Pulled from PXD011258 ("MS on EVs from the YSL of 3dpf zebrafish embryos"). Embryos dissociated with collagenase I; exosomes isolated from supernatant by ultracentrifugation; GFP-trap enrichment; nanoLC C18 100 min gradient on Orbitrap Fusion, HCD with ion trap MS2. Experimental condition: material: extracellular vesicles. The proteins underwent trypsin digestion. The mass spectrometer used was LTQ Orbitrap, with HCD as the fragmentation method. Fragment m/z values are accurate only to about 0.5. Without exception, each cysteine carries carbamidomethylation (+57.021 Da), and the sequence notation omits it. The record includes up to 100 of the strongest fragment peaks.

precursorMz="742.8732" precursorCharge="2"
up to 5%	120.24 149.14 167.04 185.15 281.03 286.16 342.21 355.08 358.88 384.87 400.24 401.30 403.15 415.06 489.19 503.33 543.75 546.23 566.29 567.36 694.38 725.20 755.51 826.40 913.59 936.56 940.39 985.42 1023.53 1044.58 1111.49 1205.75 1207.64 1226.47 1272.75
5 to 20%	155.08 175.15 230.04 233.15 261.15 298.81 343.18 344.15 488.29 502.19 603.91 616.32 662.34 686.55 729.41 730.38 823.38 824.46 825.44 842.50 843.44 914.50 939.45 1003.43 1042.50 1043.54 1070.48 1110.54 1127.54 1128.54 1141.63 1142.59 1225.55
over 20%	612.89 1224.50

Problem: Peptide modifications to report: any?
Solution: None.

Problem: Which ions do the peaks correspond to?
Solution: {"y1": 175.15, "a2": 233.15, "b2": 261.15, "y3": 401.30, "y4": 502.19, "y4 iso1": 503.33, "b5": 546.23, "y10²⁺": 612.89, "y5": 662.34, "y11²⁺": 686.55, "b7": 823.38, "b7 iso1": 824.46, "y6": 825.44, "y6 iso1": 826.40, "y7": 939.45, "y7 iso1": 940.39, "y8": 1070.48, "y9-NH3": 1110.54, "y9-NH3 iso1": 1111.49, "y9": 1127.54, "y9 iso1": 1128.54, "y10-NH3": 1207.64, "y10": 1224.50, "y10 iso1": 1225.55}

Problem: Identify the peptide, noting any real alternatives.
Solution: IFPGMNYCTILR
P(correct): 99%
Alternative assignments: n/a